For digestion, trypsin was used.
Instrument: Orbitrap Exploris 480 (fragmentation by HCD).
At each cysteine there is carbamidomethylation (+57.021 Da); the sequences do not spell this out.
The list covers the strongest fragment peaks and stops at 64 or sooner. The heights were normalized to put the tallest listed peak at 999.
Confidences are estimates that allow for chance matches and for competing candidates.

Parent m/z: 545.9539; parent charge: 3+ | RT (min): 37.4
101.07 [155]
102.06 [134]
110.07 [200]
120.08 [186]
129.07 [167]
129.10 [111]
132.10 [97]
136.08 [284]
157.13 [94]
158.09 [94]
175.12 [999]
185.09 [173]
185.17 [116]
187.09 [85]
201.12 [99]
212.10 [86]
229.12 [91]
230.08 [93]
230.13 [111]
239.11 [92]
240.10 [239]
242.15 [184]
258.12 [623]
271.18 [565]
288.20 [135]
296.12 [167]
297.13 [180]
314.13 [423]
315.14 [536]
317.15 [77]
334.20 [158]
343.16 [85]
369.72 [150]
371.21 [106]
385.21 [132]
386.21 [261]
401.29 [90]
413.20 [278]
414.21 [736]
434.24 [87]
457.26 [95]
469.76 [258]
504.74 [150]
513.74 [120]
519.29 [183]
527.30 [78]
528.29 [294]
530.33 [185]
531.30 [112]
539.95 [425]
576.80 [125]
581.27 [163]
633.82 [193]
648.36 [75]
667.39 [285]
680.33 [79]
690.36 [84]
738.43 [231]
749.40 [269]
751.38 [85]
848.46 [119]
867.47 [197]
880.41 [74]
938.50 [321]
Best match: QQLNDVAEAHELLR
Posterior probability: 99%
Also possible: -
Error: +1.4 ppm | Intensity explained: 49% | Cleavages seen: 12 of 13 | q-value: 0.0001 | Order not fixed by the main ion series: none
Marked peaks: 175.12 = y(1), 271.18 = y(2)-NH3, 539.95 = precursor-H2O^3, 938.50 = y(8), 667.39 = y(5), 469.76 = y(8)^2, 240.10 = b(2)-NH3, 738.43 = y(6), 110.07 = immonium H, 867.47 = y(7), 633.82 = y(11)^2, 530.33 = y(4), 242.15 = internal QL, 519.29 = y(9)^2, 581.27 = b(5)-H2O, 334.20 = y(5)^2, 101.07 = a(1), 369.72 = y(6)^2, 288.20 = y(2), 102.06 = immonium E, 576.80 = y(10)^2, 158.09 = y(1)-NH3, 230.08 = internal ND, 239.11 = b(2)-H2O, 401.29 = y(3), 434.24 = y(7)^2, 343.16 = internal LND, 690.36 = y(12)^2, 680.33 = b(6)-H2O, 880.41 = b(8)-H2O